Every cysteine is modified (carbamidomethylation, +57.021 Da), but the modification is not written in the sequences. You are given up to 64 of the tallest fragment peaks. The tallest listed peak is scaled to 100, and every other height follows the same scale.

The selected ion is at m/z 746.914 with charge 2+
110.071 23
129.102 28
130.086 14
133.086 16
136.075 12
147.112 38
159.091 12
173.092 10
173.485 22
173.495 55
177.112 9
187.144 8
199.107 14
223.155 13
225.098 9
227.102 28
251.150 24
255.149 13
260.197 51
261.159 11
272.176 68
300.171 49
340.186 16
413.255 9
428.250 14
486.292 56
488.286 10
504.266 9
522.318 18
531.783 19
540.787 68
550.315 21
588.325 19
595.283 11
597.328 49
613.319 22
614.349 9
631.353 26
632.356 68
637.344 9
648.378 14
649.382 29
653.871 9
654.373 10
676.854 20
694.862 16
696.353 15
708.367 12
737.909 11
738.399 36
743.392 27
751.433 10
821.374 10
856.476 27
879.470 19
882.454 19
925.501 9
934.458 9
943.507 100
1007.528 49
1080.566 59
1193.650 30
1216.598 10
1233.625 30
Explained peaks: 147.112 y(1) +K, 260.197 y(2) +I, 486.292 y(4) +PE, 614.349 y(5) +Q, 743.392 y(6) +E, 856.476 y(7) +I, 943.507 y(8) +S, 1080.566 y(9) +H, 540.787 y(9)^2, 1193.650 y(10) +L, 597.328 y(10)^2, 653.871 y(11)^2 +L, 300.171 b(2) +WL, 413.255 b(3) +L, 550.315 b(4) +H, 637.344 b(5) +S, 879.470 b(7) +IE, 1007.528 b(8) +Q, 504.266 b(8)^2, 1233.625 b(10) +PE, 129.102 y(1)-H2O, 130.086 y(1)-NH3, 925.501 y(8)-H2O, 531.783 y(9)-H2O^2, 588.325 y(10)-H2O^2, 1216.598 b(10)-NH3, 272.176 a(2), 522.318 a(4), 737.909 precursor-H2O^2, 738.399 precursor-NH3^2, 199.107 internal PE-CO, 223.155 internal LH-CO, 225.098 internal HS, 227.102 internal PE, 251.150 internal LH, 340.186 internal PEI, 110.071 imm(H), 159.091 imm(W), 654.373 y(11)^2+i
Proposed peptide: WLLHSIEQPEIK
Match confidence: 0.99
Modified residues: none
Molecular formula: C70H109N17O19
Calculated monoisotopic mass: 1491.8086 Da
Bonds covered: 10 of 11
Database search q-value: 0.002
Precursor neutral mass: 1491.813 Da
Stretches of unproven order: P9-E10

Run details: Proteins were proteolysed with trypsin. How were the spectra acquired? On Orbitrap Fusion, using HCD.